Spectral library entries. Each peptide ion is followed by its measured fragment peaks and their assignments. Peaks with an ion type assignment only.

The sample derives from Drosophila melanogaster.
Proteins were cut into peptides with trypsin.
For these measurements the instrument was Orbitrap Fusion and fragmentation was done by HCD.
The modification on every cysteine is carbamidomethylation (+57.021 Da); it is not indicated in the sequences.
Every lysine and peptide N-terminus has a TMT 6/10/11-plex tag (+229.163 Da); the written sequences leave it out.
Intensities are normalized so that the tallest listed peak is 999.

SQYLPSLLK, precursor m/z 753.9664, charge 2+
136.075,88 [imm(Y)]
230.170,999 [whole tag]
289.207,60 [a1]
298.176,68 [LPS internal]
317.202,216 [b1]
376.275,439 [y1]
417.266,125 [a2]
427.250,66 [b2-18]
445.260,568 [b2]
489.359,188 [y2]
580.329,340 [a3]
602.442,78 [y3]
608.323,641 [b3]
693.413,95 [a4]
721.407,427 [b4]
786.526,530 [y5]
899.615,127 [y6]
905.493,83 [b6]
ID confidence: 99%

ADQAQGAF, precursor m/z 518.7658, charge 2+
120.081,893 [imm(F)]
166.086,801 [y1]
230.170,362 [whole tag]
237.124,192 [y2]
273.212,195 [a1]
416.234,586 [b2]
516.297,320 [a3]
544.291,999 [b3]
615.330,709 [b4]
743.388,367 [b5]
800.409,220 [b6]
ID confidence: 99%

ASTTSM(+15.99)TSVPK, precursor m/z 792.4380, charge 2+
230.170,524 [whole tag]
273.212,65 [a1]
301.207,168 [b1]
376.275,252 [y1]
388.239,109 [b2]
473.328,781 [y2]
572.395,86 [y3]
590.335,143 [b4]
649.374,76 [a5]
659.358,95 [b5-18]
659.429,210 [y4]
677.364,80 [b5]
760.441,999 [prec-64^2]
824.405,73 [b6]
948.486,205 [b8-64]
1031.597,75 [y8-64]
1047.552,117 [b9-64]
ID confidence: 99%